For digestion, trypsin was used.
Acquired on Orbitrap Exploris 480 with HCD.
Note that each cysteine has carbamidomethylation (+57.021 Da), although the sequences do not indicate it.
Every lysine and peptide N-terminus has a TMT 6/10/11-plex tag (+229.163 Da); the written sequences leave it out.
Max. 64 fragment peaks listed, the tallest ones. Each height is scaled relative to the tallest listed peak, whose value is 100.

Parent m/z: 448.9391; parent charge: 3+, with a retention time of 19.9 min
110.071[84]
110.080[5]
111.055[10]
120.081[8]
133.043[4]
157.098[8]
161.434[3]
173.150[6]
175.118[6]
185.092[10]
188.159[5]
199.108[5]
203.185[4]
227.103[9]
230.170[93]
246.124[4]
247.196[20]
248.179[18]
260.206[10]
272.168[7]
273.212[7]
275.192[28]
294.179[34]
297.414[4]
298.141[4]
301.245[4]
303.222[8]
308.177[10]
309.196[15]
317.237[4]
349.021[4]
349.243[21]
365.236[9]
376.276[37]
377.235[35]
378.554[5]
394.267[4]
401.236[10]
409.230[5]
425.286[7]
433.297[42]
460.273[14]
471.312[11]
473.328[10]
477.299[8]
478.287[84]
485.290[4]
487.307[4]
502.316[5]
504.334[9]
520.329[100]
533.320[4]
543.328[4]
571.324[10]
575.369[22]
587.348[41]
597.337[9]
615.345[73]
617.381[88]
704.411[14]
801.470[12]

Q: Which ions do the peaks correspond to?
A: imm H = 110.071, imm F = 120.081, int. PS-CO = 157.098, int. PS = 185.092, cleaved tag = 230.170, b_3++ = 308.177, y_4++ = 309.196, a_1 = 349.243, y_1 = 376.276, b_1 = 377.235, y_2 = 433.297, b_2-H2O = 460.273, b_2 = 478.287, y_3-H2O = 502.316, y_3 = 520.329, a_3 = 587.348, b_3-H2O = 597.337, b_3 = 615.345, y_4 = 617.381

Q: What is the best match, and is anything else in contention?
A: FTHIPSGK
Posterior probability: 99%

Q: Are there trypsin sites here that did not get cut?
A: There are none.

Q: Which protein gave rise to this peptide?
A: N-acetylgalactosaminyltransferase 7 (GALNT7, Q86SF2), residues 617 to 624.